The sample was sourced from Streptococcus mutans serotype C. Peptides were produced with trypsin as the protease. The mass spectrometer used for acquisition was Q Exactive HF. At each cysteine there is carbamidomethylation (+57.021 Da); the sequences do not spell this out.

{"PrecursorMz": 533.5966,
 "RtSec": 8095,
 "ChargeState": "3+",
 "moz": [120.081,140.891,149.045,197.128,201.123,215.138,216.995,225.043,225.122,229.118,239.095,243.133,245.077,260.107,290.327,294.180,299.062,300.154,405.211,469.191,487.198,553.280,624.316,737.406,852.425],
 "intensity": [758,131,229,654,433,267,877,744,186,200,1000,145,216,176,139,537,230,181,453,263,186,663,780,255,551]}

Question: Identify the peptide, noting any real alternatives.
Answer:
1. EIEDFIDLAMQFK - 99%

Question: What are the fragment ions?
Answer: 624.316 is y5, 120.081 is immonium F, 553.280 is y4, 852.425 is y7, 294.180 is y2, 405.211 is y3-NH3, 201.123 is int ID-CO, 215.138 is a2, 469.191 is b4-H2O, 737.406 is y6, 245.077 is int ED, 229.118 is int ID, 225.122 is b2-H2O, 487.198 is b4, 300.154 is int DLA, 260.107 is int MQ, 243.133 is b2

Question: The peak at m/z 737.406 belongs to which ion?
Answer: m/z 737.406 is due to y6, that is, the last 6 residues (LAMQFK), charge 1+.

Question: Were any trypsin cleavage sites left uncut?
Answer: Zero.

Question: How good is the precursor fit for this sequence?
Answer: Theory gives m/z 533.5972; the error is then -1.1 ppm.

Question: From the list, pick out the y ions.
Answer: y2, y4, y5, y6 and y7.